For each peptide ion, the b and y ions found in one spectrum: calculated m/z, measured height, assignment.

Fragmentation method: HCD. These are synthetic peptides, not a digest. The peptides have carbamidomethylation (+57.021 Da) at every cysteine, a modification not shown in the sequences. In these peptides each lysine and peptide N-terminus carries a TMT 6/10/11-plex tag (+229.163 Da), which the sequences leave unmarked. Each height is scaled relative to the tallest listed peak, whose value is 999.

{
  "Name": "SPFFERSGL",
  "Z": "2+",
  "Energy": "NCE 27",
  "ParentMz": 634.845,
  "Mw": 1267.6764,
  "MZ": [132.102,189.123,276.155,317.202,432.257,476.748,497.271,540.787,561.323,569.298,708.392,837.434,952.489],
  "rel_int": [50,60,90,999,270,60,420,110,190,110,160,210,599],
  "ann": ["y1","y2","y3","b1","y4","y8^2","b6^2","b7^2","b3","b8^2","b4","b5","y8"]
}

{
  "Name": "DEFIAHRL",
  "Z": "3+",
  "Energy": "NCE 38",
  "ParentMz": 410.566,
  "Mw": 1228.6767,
  "MZ": [213.135,248.653,288.203,345.197,425.262,474.240,496.299,609.383,621.308,734.392],
  "rel_int": [90,40,80,320,200,999,649,100,390,30],
  "ann": ["y3^2","y4^2","y2","b1","y3","b2","y4","y5","b3","b4"]
}

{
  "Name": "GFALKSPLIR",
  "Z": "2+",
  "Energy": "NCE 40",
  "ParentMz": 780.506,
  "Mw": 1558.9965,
  "MZ": [175.119,287.192,288.203,401.287,434.260,471.819,488.323,498.340,505.297,528.361,531.839,563.879,580.366,585.372,618.381,636.908,637.413,693.450,942.630,975.639,1055.714,1062.671,1126.751,1159.724,1272.808,1273.819,1385.892],
  "rel_int": [999,440,100,20,370,50,210,390,519,40,350,50,50,220,320,509,320,250,160,250,130,180,210,20,130,140,380],
  "ann": ["y1","b1","y2","y3","b2","y6^2","b5^2","y4","b3","y7^2","b6^2","y8^2","b7^2","y5","b4","b8^2","y9^2","b9^2","y6","b5","y7","b6","y8","b7","b8","y9","b9"]
}

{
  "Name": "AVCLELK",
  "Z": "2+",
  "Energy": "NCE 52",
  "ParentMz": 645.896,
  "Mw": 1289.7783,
  "MZ": [301.207,376.276,400.276,489.360,560.306,618.402,673.390,731.486,802.433,891.517],
  "rel_int": [999,230,390,110,370,40,60,10,50,10],
  "ann": ["b1","y1","b2","y2","b3","y3","b4","y4","b5","y5"]
}

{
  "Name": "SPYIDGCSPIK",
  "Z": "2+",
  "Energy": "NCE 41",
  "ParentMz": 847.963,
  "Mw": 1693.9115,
  "MZ": [317.202,376.276,414.255,489.360,577.318,586.413,673.445,690.402,805.429,833.475,862.451,890.497,1005.524,1022.481,1109.513,1118.608,1281.671,1319.650,1378.724],
  "rel_int": [929,999,50,90,460,729,260,150,320,50,70,270,130,70,50,50,10,10,40],
  "ann": ["b1","y1","b2","y2","b3","y3","y4","b4","b5","y5","b6","y6","y7","b7","b8","y8","y9","b10","y10"]
}

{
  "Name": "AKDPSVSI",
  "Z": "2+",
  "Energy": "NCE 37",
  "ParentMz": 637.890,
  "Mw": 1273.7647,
  "MZ": [219.134,301.207,435.776,479.292,502.287,528.826,572.342,773.492],
  "rel_int": [182,91,91,999,91,590,363,182],
  "ann": ["y2","b1","b4^2","b5^2","y5","b6^2","b7^2","b3"]
}